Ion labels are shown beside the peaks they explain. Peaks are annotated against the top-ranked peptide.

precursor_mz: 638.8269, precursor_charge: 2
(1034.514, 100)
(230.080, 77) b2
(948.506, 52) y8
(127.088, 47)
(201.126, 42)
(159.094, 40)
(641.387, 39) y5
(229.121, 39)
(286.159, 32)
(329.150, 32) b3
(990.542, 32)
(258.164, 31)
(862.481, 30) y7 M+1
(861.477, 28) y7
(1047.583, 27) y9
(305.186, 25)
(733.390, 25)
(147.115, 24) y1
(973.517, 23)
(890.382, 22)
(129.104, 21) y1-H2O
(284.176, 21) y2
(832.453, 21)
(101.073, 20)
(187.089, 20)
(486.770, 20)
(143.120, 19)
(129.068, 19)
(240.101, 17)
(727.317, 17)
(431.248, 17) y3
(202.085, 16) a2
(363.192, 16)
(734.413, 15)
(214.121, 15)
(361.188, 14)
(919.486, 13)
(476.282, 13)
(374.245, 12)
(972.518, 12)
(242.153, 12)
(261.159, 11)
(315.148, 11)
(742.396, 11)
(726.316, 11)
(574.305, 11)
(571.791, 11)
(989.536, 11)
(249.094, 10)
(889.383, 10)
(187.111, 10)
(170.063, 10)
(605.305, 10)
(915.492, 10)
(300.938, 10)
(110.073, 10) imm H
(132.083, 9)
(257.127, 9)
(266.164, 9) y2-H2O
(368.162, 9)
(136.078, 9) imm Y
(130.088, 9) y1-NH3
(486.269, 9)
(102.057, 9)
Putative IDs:
1) NDVSGYPIFHK (confidence 99%)
Modified residues: none
Chemical formula: C59H85N15O17
Intensity explained: 31%
Taxon: Carnobacterium maltaromaticum

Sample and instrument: The enzyme used for digestion was trypsin. The instrument was Q Exactive HF-X, and the fragmentation method was HCD.